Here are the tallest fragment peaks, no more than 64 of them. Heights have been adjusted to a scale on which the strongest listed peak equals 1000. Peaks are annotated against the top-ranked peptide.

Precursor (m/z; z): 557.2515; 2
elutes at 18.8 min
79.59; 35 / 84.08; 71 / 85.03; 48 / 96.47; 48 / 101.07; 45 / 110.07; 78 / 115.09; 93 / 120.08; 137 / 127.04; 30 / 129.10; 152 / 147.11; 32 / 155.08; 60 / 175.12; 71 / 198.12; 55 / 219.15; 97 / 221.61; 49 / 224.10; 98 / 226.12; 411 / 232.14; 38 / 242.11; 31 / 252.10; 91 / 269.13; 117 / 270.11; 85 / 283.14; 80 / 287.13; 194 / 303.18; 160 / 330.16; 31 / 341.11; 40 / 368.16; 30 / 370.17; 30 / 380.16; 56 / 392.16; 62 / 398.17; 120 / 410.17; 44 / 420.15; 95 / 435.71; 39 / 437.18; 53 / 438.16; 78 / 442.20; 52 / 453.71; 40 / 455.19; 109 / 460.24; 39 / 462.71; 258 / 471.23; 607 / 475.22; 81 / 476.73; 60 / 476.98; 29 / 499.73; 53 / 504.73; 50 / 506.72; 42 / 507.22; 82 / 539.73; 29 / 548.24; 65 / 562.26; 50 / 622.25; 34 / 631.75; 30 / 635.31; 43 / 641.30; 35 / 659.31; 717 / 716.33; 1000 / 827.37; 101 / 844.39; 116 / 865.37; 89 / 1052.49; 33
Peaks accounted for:
y1 175.12
y2 232.14
y3 303.18
y5 475.22
y6 562.26
y7 659.31
y7^2+ 330.16
y8 716.33
y9 844.39
y10^2+ 471.23
y11^2+ 499.73
b3 270.11
b4 398.17
b5 455.19
y7-18 641.30
y9-17 827.37
y10-17^2+ 462.71
b3-18 252.10
b4-18 380.16
b5-18 437.18
b5-17 438.16
b7-17 622.25
a3 242.11
a4 370.17
p-18^2+ 548.24
internal-GP 155.08
internal-PQ-28 198.12
internal-PQ 226.12
internal-GPQ 283.14
imm(Q) 101.07
Best candidate: DGPQGPSGDAGR
Probability: 99%
Modifications: none; Elemental formula: C43H68N16O19; Theoretical neutral mass: 1112.4847 Da; Error: +3.4 ppm; Explained intensity: 68%; Backbone bonds with an ion: 10 of 11; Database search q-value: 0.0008; Precursor neutral mass: 1112.488 Da; Order not fixed by the main ion series: G8-D9

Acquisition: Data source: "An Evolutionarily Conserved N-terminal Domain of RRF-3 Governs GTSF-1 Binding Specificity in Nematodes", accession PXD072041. Species listed for the study: Caenorhabditis briggsae and Pristionchus pacificus. Gravid adult lysate immunoprecipitation; short SDS-PAGE run, in-gel trypsin digestion, StageTip desalting; nano-LC C18 94 min gradient on Q Exactive Plus, top 10 data-dependent acquisition, label-free quantification with MaxQuant. Experimental condition: material: whole animals (gravid adults); genotype: wild type; treatment: IgG control (rabbit IgG); time: adult; extract: immunoprecipitation. Peptides were generated by digestion with trypsin. Spectra were recorded on Q Exactive Plus using HCD fragmentation.